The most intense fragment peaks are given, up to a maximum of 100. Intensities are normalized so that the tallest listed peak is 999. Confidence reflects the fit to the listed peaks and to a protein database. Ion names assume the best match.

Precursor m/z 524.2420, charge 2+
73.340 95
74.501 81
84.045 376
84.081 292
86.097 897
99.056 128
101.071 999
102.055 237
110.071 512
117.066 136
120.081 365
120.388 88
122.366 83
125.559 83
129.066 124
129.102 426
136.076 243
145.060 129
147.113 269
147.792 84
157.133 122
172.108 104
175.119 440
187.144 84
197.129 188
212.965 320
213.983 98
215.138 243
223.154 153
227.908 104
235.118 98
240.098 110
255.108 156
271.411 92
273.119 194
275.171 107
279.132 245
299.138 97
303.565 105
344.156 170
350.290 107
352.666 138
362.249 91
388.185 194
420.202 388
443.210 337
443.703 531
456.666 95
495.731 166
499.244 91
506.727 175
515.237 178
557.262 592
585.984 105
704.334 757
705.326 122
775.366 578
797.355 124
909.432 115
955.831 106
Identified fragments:
y1: 175.119
y3: 420.202
y4: 557.262
y4²⁺: 279.132
y5: 704.334
y5²⁺: 352.666
y6: 775.366
y6²⁺: 388.185
y8²⁺: 495.731
b2: 145.060
b3: 273.119
b4: 344.156
y7-NH3²⁺: 443.703
b3-H2O: 255.108
a2: 117.066
p-H2O²⁺: 515.237
imm Q-NH3: 84.045
imm Q: 101.071
imm H: 110.071
imm F: 120.081
Sequence: GSQAFHNMR
Confidence: 0.99
PTMs: none
Molecular formula: C43H66N16O13S
Error: -2.1 ppm
Cleavages seen: 7 of 8
Protein's organism: Bos taurus
Neutral mass: 1046.469 Da
Order taken from the database: N7-M8

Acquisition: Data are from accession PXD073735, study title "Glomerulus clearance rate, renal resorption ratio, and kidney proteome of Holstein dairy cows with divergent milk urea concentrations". The biological material was derived from Bos taurus. The sample: strain: German Holstein; material: kidney cortex and medulla; medium: total mixed ration, 15% crude protein. Peptides were produced with trypsin as the protease. Mass spectrometer: Q Exactive HF.